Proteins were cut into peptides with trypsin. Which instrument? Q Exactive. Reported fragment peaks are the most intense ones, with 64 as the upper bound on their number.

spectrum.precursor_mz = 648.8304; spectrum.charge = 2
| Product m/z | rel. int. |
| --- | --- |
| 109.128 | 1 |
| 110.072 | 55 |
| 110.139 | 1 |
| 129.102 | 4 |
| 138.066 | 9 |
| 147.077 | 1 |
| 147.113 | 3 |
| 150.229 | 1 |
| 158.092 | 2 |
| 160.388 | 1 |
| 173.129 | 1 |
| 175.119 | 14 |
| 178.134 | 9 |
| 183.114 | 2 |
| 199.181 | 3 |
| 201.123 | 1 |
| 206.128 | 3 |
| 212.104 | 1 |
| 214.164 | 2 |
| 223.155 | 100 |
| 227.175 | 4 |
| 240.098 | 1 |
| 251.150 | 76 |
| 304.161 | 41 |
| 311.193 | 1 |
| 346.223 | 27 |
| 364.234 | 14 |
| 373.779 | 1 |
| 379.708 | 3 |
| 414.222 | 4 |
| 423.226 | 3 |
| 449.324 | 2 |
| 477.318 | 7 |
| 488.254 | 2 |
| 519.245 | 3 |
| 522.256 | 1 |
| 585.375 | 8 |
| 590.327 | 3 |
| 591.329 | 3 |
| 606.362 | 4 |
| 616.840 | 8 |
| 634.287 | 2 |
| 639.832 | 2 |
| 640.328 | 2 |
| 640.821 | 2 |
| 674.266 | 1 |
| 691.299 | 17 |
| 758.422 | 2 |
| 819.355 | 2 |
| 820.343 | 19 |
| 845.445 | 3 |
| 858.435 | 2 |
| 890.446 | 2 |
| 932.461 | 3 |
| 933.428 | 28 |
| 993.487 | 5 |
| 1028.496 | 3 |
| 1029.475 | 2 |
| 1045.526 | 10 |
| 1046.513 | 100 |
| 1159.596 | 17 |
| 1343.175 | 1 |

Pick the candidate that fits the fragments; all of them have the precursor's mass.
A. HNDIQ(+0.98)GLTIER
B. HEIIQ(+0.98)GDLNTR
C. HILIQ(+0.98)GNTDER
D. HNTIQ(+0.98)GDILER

C fits best. Looking at matched b and y ions, we get 4 for A, 2 for B, 11 for C and 4 for D.

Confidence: very high
Fragment annotation:
y1: 175.119
y2: 304.161
y6: 691.299
y7: 820.343
y8: 933.428
y9: 1046.513
y10: 1159.596
b2: 251.150
b3: 364.234
b4: 477.318
b5: 606.362
y1-NH3: 158.092
y9-H2O: 1028.496
y9-NH3: 1029.475
b3-H2O: 346.223
a2: 223.155
a4: 449.324
precursor-H2O 2+: 639.832
int(IL-CO): 199.181
int(IL): 227.175
imm H: 110.072
precursor-H2O 2+ M+1: 640.328